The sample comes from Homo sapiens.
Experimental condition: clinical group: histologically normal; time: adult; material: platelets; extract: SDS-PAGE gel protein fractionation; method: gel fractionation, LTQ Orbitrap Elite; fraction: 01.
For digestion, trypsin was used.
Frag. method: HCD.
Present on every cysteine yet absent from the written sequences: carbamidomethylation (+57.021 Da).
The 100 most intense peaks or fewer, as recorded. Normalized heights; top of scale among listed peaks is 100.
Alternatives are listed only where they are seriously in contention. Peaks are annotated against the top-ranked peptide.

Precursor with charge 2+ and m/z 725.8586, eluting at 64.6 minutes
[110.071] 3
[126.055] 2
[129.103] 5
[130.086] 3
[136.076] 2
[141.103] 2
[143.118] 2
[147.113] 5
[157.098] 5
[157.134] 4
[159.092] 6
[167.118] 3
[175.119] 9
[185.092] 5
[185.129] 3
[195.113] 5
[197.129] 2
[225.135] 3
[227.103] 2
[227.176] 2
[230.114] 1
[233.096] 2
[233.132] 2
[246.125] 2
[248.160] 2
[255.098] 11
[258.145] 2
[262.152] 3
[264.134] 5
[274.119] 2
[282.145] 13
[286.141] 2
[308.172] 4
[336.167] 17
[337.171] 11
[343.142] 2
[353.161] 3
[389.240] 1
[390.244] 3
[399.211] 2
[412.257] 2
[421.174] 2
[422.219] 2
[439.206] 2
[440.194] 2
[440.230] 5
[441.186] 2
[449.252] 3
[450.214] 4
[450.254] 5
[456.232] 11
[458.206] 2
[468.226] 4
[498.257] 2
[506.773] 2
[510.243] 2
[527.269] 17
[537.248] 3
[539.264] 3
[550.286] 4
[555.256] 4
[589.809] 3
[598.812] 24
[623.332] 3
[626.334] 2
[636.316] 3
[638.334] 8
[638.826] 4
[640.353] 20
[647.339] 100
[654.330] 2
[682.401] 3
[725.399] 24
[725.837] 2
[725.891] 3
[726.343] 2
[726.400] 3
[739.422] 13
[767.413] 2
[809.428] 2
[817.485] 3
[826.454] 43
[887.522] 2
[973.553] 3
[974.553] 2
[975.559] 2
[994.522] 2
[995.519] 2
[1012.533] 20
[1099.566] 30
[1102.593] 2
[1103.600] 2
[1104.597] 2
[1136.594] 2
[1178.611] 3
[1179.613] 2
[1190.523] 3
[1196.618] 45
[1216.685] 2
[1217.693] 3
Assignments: y1 +R 175.119, y2 +S 262.152, y3 +H 399.211, y4 +G 456.232, y5 +A 527.269, y6 +L 640.353, y7 +V 739.422, y8 +S 826.454, y9 +W 1012.533, y9 2+ 506.773, y10 +S 1099.566, y10 2+ 550.286, y11 +P 1196.618, y11 2+ 598.812, y12 2+ +P 647.339, b2 +[+42.0106]-DP 255.098, y4-NH3 439.206, y5-NH3 510.243, y6-NH3 623.332, y8-NH3 809.428, y9-H2O 994.522, y9-NH3 2+ 498.257, y11-H2O 1178.611, y11-H2O 2+ 589.809, y12-H2O 2+ 638.334, y12-NH3 2+ 638.826, b4-H2O 421.174, a2 227.103, int(PS-CO) 157.098, int(LA-CO) 157.134, int(PP-CO) 167.118, int(PS) 185.092, int(LA) 185.129, int(PP) 195.113, int(SW-CO) 246.125, int(PPS-H2O) 264.134, int(SW) 274.119, int(PPS) 282.145, int(PSWS) 458.206, int(PPSW) 468.226, int(PPSWS) 555.256, int(PPSWSV) 654.330, Imm-H 110.071, Imm-W 159.092, y9-H2O 13C 995.519, y11-H2O 13C 1179.613
Putative IDs: {"[+42.0106]-DPPSWSVLAGHSR": "99%"}
Modifications: acetylation on the N-terminus; Elemental formula: C64H95N19O20; Precursor mass error: +1.8 ppm; Bonds covered: 12 of 12; Organism: Homo sapiens; Stretches of unproven order: none